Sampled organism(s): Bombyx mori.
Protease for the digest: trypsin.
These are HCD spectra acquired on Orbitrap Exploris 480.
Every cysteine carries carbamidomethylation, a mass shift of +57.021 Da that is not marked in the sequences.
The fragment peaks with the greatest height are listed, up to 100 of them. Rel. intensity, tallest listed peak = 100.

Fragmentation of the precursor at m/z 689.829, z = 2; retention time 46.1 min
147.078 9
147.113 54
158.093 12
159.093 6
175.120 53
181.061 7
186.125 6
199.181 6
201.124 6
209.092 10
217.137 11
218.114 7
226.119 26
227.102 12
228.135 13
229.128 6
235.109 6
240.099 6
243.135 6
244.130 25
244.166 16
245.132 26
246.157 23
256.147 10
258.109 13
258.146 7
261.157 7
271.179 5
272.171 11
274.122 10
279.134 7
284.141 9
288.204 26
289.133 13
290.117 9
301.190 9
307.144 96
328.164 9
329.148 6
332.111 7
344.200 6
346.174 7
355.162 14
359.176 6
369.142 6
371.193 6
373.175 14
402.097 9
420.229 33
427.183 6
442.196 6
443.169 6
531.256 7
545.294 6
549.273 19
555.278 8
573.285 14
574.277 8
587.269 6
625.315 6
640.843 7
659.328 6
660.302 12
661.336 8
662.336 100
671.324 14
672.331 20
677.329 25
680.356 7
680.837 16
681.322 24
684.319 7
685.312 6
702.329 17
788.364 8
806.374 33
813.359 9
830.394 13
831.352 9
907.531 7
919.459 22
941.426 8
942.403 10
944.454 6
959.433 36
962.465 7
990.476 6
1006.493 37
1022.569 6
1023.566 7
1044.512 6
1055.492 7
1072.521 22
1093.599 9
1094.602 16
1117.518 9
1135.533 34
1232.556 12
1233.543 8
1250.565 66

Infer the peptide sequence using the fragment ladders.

The precursor at m/z 689.829 with charge 2+ has a neutral mass of 1377.643 Da.

y series from the C-terminal end, starting value H2O + H+ (19.018):
y1 147.113: +128.095 = K
y2 307.144: +160.031 = C(+57.02)
y3 420.229: +113.085 = L/I
y4 549.273: +129.044 = E
y5 677.329: +128.056 = Q
y6 806.374: +129.045 = E
y7 919.459: +113.085 = L/I
y8 1006.493: +87.034 = S
y9 1135.533: +129.040 = E
y10 1250.565: +115.032 = D
MH+ exceeds the last y ion by 128.09, corresponding to K

Starting from a proton (1.007), the b series reads from the N-terminus:
b2 244.130: +243.123 = possibly D + K, or R + S
b3 373.175: +129.045 = E
b5 573.285: +200.110 = possibly L/I + S, or T + V
b6 702.329: +129.044 = E
b7 830.394: +128.065 = Q
b8 959.433: +129.039 = E
b9 1072.521: +113.088 = L/I
b10 1232.556: +160.035 = C(+57.02)
Remaining mass between the last b ion and MH+ - H2O: 128.08 = K

The matched sequence, KDESLEQELCK, has a theoretical mass of 1377.645 Da. Caveat: nothing in these steps tells L from I.

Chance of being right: 0.99
Identified fragments:
ion	m/z
y1	147.113
y2	307.144
y3	420.229
y4	549.273
y5	677.329
y6	806.374
y7	919.459
y8	1006.493
y9	1135.533
y10	1250.565
b2	244.130
b3	373.175
b5	573.285
b6	702.329
b7	830.394
b8	959.433
b9	1072.521
b10	1232.556
y2-H2O	289.133
y2-NH3	290.117
y4-H2O	531.256
y5-H2O	659.328
y5-NH3	660.302
y6-H2O	788.364
y9-H2O	1117.518
y10-NH3	1233.543
b2-H2O	226.119
b2-NH3	227.102
b3-H2O	355.162
b4-H2O	442.196
b5-H2O	555.278
b6-H2O	684.319
b6-NH3	685.312
b7-NH3	813.359
b8-H2O	941.426
b8-NH3	942.403
b9-NH3	1055.492
a5	545.294
p-NH3++	681.322
internal SL	201.124
internal EQ-H2O	240.099
internal LE	243.135
internal EQ	258.109
internal LC	274.122
internal DES	332.111
internal LEQ	371.193